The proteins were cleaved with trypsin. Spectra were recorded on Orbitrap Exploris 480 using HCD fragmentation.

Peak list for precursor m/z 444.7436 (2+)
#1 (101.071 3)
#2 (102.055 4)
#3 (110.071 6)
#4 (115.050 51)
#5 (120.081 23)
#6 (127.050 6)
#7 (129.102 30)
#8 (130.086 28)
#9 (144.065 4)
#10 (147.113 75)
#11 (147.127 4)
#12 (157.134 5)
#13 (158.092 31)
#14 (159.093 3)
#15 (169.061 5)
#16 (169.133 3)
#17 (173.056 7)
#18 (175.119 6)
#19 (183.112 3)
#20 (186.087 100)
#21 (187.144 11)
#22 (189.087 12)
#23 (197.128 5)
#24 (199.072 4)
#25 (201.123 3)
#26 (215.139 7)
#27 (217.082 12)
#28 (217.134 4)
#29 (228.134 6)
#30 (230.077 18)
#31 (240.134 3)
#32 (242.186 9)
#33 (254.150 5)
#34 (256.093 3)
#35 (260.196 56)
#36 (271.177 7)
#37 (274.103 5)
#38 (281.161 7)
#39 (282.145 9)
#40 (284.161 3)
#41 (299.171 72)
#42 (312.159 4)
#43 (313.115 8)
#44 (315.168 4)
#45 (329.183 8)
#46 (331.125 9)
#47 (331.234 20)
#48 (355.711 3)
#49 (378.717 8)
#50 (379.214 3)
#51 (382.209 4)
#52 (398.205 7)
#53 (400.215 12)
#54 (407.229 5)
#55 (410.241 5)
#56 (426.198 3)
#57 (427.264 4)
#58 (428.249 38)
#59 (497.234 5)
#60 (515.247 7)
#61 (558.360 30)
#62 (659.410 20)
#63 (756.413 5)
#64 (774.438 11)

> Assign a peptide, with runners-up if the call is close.
GGDTINAIK
Confidence in the match: 99%

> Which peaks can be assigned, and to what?
  147.113 y1
  260.196 y2
  331.234 y3
  558.360 y5
  659.410 y6
  774.438 y7
  115.050 b2
  230.077 b3
  331.125 b4
  129.102 y1-H2O
  130.086 y1-NH3
  242.186 y2-H2O
  427.264 y4-H2O
  428.249 y4-NH3
  378.717 y7-H2O++
  407.229 y8-H2O++
  313.115 b4-H2O
  426.198 b5-H2O
  158.092 internal-NA-CO
  173.056 internal-GD
  186.087 internal-NA
  187.144 internal-TI-CO
  189.087 internal-DT-CO
  197.128 internal-TI-H2O
  199.072 internal-DT-H2O
  215.139 internal-TI
  217.082 internal-DT
  228.134 internal-IN
  256.093 internal-GDT-H2O
  274.103 internal-GDT
  299.171 internal-INA
  329.183 internal-TIN

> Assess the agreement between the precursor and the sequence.
Since the calculated m/z is 444.7429, the error works out to +1.6 ppm.

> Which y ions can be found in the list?
y1, y2, y3, y5, y6 and y7.

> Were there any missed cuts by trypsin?
It has none.

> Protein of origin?
ABC-type transporter, periplasmic component (Rmet_3518, Q1LHI6), residues 231 to 239.